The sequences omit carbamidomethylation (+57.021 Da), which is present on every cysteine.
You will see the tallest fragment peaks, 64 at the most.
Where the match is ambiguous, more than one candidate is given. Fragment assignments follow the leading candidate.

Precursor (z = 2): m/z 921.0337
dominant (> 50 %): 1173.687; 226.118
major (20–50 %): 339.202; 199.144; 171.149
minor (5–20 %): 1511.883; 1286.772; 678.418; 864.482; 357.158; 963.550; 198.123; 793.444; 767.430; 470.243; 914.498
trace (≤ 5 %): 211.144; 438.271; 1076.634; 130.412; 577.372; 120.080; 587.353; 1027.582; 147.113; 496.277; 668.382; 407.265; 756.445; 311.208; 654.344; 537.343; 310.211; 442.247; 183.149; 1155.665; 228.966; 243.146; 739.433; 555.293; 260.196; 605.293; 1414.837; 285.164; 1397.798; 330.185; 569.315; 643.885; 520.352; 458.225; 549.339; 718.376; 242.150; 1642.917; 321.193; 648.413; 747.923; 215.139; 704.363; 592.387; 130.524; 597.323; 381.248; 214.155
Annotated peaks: y1 at 147.113, y2 at 260.196, y3 at 407.265, y4 at 520.352, y5 at 577.372, y6 at 678.418, y7 at 793.444, y8 at 864.482, y9 at 963.550, y10 at 1076.634, y11 at 1173.687, y11 2+ at 587.353, y12 at 1286.772, y12 2+ at 643.885, y13 at 1414.837, y14 at 1511.883, y14 2+ at 756.445, y15 at 1642.917, b2 at 199.144, b3 at 330.185, b5 at 555.293, b6 at 668.382, y13-NH3 at 1397.798, a2 at 171.149, internal-LP-CO at 183.149, internal-PQ-CO at 198.123, internal-LP at 211.144, internal-QL-CO at 214.155, internal-PQ at 226.118, internal-QL at 242.150, internal-PIV at 310.211, internal-PQL at 339.202, internal-MPQ at 357.158, internal-PIVA at 381.248, internal-MPQL at 470.243, internal-PIVAD at 496.277, internal-PQLPI at 549.339, internal-PIVADT at 597.323, F immonium at 120.080
Putative peptide: VVMPQLPIVADTGLFLK
Conf.: 99%
PTMs: none
Molecular formula: C87H145N19O22S
Precursor mass error: -0.2 ppm
Matched intensity: 85%
Cleavages seen: 15 of 16
Precursor neutral mass: 1840.053 Da
Residues the ladder does not order: none

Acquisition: Sample details: organism: Metallosphaera javensis; material: whole cells; treatment: none (host monoculture). Protease: trypsin. MS2 spectra: HCD, acquired on Orbitrap Exploris 480.